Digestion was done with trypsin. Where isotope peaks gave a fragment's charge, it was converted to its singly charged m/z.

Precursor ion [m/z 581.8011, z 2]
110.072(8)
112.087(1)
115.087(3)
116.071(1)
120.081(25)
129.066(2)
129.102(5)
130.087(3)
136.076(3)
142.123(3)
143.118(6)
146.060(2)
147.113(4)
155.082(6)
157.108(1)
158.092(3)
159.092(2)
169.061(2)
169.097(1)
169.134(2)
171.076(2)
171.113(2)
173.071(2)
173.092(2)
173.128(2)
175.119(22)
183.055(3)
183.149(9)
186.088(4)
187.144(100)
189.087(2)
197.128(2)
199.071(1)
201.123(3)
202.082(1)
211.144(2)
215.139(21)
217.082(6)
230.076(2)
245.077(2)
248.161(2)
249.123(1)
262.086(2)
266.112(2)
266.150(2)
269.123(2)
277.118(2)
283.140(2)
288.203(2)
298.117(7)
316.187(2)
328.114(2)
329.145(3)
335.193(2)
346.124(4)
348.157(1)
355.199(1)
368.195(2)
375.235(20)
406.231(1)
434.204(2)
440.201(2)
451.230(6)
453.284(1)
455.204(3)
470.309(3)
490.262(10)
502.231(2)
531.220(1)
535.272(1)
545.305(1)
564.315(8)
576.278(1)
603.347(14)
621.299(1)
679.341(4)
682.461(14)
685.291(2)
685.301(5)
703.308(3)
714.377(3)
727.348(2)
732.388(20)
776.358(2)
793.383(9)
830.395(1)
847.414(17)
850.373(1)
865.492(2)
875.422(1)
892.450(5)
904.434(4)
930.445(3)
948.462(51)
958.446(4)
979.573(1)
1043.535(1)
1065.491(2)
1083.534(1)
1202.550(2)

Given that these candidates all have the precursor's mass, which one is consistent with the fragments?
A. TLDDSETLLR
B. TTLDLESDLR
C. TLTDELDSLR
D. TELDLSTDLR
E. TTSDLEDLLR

C: TLTDELDSLR.

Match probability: 0.99
Peak identities:
y1 175.119
y2 288.203
y3 375.235
y4 490.262
y5 603.347
y6 732.388
y7 847.414
y8 948.462
b2 215.139
b3 316.187
y1-H2O 157.108
y1-NH3 158.092
y6-H2O 714.377
y7-NH3 830.395
y8-H2O 930.445
y9-H2O 1043.535
b2-H2O 197.128
a2 187.144
SL-CO internal 173.128
TD-CO internal 189.087
TD-H2O internal 199.071
SL internal 201.123
TD internal 217.082
DE internal 245.077
TDE-H2O internal 328.114
TDE internal 346.124
Imm-R-NH3 112.087